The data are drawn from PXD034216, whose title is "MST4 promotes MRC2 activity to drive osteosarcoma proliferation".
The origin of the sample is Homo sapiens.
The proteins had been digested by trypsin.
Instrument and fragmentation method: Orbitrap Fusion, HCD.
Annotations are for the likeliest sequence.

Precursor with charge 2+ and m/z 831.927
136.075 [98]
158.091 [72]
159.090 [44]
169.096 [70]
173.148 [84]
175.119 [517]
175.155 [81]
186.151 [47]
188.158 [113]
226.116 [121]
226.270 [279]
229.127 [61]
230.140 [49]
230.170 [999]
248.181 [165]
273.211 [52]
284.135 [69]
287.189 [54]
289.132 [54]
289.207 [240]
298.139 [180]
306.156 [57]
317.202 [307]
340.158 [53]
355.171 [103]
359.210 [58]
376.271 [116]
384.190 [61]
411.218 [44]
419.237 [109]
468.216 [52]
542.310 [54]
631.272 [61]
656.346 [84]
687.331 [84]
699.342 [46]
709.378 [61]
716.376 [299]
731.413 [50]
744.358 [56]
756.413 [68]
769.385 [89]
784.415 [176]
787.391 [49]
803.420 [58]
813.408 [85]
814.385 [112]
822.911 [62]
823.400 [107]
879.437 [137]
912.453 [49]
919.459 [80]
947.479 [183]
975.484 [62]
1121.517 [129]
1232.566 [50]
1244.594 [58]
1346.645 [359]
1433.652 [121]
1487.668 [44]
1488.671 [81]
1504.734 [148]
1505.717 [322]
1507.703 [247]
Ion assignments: y1 = 175.119, y2 = 306.156, y3 = 419.237, y6 = 716.376, y7 = 879.437, y11 = 1346.645, b1 = 317.202, b3 = 542.310, b4 = 656.346, b5 = 784.415, b6 = 947.479, b9 = 1244.594, y1-NH3 = 158.091, y2-NH3 = 289.132, y6-NH3 = 699.342, y10-NH3 = 1232.566, a1 = 289.207, a5 = 756.413, p-H2O^2+ = 822.911, p-NH3^2+ = 823.400, internal PAE = 298.139, internal PQN = 340.158, internal PQNQ = 468.216, immonium Y = 136.075, whole tag = 230.170
Putative peptide: (tmt)-SPQNQYPAELMR [99%]
Mods: a TMT 6/10/11-plex tag on the N-terminus | Formula: C69[13C]4H116N19[15N]O22S | Source protein: DNA replication licensing factor MCM7 (MCM7, P33993) | Observed mass: 1661.839 Da